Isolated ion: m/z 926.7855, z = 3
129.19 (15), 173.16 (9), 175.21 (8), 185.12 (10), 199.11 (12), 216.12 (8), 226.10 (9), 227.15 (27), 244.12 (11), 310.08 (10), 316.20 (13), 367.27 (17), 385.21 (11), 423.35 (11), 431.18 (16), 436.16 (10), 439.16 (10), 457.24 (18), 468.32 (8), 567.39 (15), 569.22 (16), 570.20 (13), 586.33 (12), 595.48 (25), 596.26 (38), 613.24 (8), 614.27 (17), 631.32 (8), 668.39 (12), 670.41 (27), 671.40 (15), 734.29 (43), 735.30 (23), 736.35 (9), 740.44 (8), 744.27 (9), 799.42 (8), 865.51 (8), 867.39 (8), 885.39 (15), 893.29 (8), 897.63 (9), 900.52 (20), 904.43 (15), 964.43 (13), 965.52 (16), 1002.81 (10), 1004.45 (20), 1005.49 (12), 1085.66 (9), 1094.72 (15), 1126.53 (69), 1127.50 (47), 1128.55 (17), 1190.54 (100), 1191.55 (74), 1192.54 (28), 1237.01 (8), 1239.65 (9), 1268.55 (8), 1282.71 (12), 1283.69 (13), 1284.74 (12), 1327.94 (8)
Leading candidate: NSQTSLGSQTPSLSSLPETEPLTTM(+15.99)R
Assignment confidence: probable
Elemental formula: C114H192N32O46S | Calculated monoisotopic mass: 2777.3389 Da | Mass error: -1.5 ppm | Intensity explained: 39% | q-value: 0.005 | Taxon: Xenopus laevis | Neutral mass: 2777.335 Da | Residues whose order the peaks leave open: N1-T4, S5-L6, G7-S8, Q9-T10, P11-L16, P17-E18, T19-E20, P21-T23, T24-M25
Peak labels:
129.19 15 n/a
173.16 9 n/a
175.21 8 y1
185.12 10 b2-NH3
199.11 12 n/a
216.12 8 b4++
226.10 9 n/a
227.15 27 n/a
244.12 11 n/a
310.08 10 n/a
316.20 13 n/a
367.27 17 n/a
385.21 11 n/a
423.35 11 y3
431.18 16 b4
436.16 10 n/a
439.16 10 n/a
457.24 18 n/a
468.32 8 n/a
567.39 15 n/a
569.22 16 n/a
570.20 13 n/a
586.33 12 n/a
595.48 25 n/a
596.26 38 y10++
613.24 8 b6-H2O
614.27 17 b6-NH3
631.32 8 b6
668.39 12 n/a
670.41 27 n/a
671.40 15 n/a
734.29 43 y6
735.30 23 y6 isotope
736.35 9 n/a
740.44 8 n/a
744.27 9 n/a
799.42 8 n/a
865.51 8 n/a
867.39 8 n/a
885.39 15 b9-H2O
893.29 8 n/a
897.63 9 n/a
900.52 20 n/a
904.43 15 n/a
964.43 13 y8
965.52 16 n/a
1002.81 10 y18++
1004.45 20 b10
1005.49 12 b10 isotope
1085.66 9 n/a
1094.72 15 n/a
1126.53 69 n/a
1127.50 47 n/a
1128.55 17 n/a
1190.54 100 y10
1191.55 74 y10 isotope
1192.54 28 n/a
1237.01 8 n/a
1239.65 9 n/a
1268.55 8 n/a
1282.71 12 n/a
1283.69 13 n/a
1284.74 12 n/a
1327.94 8 n/a

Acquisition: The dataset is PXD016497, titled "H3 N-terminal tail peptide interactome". Biological source: Xenopus laevis. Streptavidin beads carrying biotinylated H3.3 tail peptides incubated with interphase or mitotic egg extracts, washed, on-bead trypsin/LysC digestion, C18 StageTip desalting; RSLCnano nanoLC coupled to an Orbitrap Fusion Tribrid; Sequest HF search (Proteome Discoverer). Experimental condition: material: egg extract; extract: biotinylated H3.3 N-terminal tail peptide pull-down, streptavidin beads. Proteolysis was carried out with trypsin. Ions fragmented via HCD. MS2 resolution: low (0.5 m/z tolerance).